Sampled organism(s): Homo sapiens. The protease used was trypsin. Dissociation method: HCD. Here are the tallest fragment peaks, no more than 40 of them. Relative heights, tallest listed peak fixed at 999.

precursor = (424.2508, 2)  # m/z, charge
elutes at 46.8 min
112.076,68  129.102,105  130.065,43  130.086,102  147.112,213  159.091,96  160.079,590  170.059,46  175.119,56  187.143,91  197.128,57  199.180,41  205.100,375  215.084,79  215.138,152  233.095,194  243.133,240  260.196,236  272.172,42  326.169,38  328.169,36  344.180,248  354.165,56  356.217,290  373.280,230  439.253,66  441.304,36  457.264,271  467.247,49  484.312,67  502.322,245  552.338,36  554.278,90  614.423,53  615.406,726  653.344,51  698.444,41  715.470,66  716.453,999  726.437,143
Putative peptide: MTLQ[Deamidated]LIK, 99%
Modified residues: deamidation on Q4
Elemental formula: C38H70N8O11S
Calculated mass: 846.4885 Da
Precursor mass error: -1.7 ppm
Matched intensity: 76%
Protein's organism: Homo sapiens
Interpreted peaks: 129.102 is y1-H2O, 130.086 is y1-NH3, 147.112 is y1, 187.143 is int. TL-CO, 197.128 is int. TL-H2O, 205.100 is a2, 215.084 is b2-H2O, 215.138 is int. TL, 233.095 is b2, 243.133 is int. LQ[Deamidated], 260.196 is y2, 326.169 is int. TLQ[Deamidated]-H2O, 328.169 is b3-H2O, 344.180 is int. TLQ[Deamidated], 356.217 is int. LQ[Deamidated]L, 373.280 is y3, 457.264 is int. TLQ[Deamidated]L, 484.312 is y4-H2O, 502.322 is y4, 615.406 is y5, 698.444 is y6-H2O, 716.453 is y6